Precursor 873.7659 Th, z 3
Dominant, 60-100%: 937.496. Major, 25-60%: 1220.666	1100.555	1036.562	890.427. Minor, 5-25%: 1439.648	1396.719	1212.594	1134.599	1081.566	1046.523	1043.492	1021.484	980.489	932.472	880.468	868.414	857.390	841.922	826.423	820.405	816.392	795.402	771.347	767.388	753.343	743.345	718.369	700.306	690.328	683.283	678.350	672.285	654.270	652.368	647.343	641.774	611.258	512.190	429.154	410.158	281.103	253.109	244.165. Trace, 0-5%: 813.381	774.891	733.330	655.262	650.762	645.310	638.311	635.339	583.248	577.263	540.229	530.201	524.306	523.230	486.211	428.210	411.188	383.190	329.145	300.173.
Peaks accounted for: y4 524.306 | y5 +Q 652.368 | y6 +D 767.388 | y7 +L 880.468 | y8 +G 937.496 | y9 +V 1036.562 | y11 +AL 1220.666 | b3 +QEA 329.145 | b4 +V 428.210 | b6 +ED 672.285 | b7 +V 771.347 | b8 +P 868.414 | y5-NH3 635.339 | b4-NH3 411.188 | b5-NH3 540.229 | b6-H2O 654.270 | b6-NH3 655.262 | b7-H2O 753.343 | internal PC(+57.02)GN 429.154 | internal PC(+57.02)GNT 530.201
Hits:
* QEAVEDVPC(+57.02)GNTVALVGLDQYITK, 99%
Mods: carbamidomethylation on C9; Molecular formula: C113H183N29O40S; Monoisotopic mass: 2618.2898 Da; Mass error: -5.3 ppm; Explained intensity: 41%; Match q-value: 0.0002; Neutral mass: 2618.276 Da; Order taken from the database: Q1-A3, E5-D6, C9-V13, A14-L15, Y21-K24

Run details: Source organism: Polytomella sp. SAG 198.80. Conditions of this sample: strain: SAG 198.80; material: cells; medium: HBP medium with butyrate (1 gC/L); time: exponential growth phase. The digest was prepared with trypsin. Analysis was carried out on Q Exactive HF.